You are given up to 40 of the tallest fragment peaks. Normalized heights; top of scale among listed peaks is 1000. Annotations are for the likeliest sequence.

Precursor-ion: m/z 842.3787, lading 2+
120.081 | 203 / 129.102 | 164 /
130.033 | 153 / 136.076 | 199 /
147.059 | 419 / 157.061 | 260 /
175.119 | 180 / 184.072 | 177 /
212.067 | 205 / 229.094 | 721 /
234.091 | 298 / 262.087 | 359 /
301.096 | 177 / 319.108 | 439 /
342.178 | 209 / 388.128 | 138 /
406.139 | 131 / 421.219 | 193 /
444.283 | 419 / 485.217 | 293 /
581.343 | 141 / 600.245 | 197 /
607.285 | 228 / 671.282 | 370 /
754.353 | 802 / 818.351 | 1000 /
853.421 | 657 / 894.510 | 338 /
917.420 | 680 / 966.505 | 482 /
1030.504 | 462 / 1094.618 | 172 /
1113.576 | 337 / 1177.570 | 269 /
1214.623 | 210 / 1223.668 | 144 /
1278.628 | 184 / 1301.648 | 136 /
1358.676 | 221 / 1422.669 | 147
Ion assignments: y1 +R (175.119) | y3 +YM(ox) (485.217) | y4 +D (600.245) | y5 +A (671.282) | y6 +F (818.351) | y7 +V (917.420) | y8 +L (1030.504) | y9 +F (1177.570) | y10 +T (1278.628) | y12 +GS (1422.669) | b2 +C(pam)S (262.087) | b3 +G (319.108) | b4 +S (406.139) | y3-CH4SO (421.219) | y5-CH4SO (607.285) | y6-CH4SO (754.353) | y7-CH4SO (853.421) | y8-CH4SO (966.505) | y9-CH4SO (1113.576) | y10-CH4SO (1214.623) | y11-CH4SO (1301.648) | y12-CH4SO (1358.676) | b3-H2O (301.096) | b4-H2O (388.128) | a1 (147.059) | a2 (234.091) | immonium F (120.081) | immonium Y (136.076)
Leading candidate: C(pam)SGSTFLVFADYM(ox)R, 75%
Neutral mass: 1682.743 Da

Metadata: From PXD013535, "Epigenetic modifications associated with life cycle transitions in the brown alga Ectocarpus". The sample analysed here came from Ectocarpus siliculosus. The sample was digested using trypsin. Measured on Q Exactive HF-X (HCD).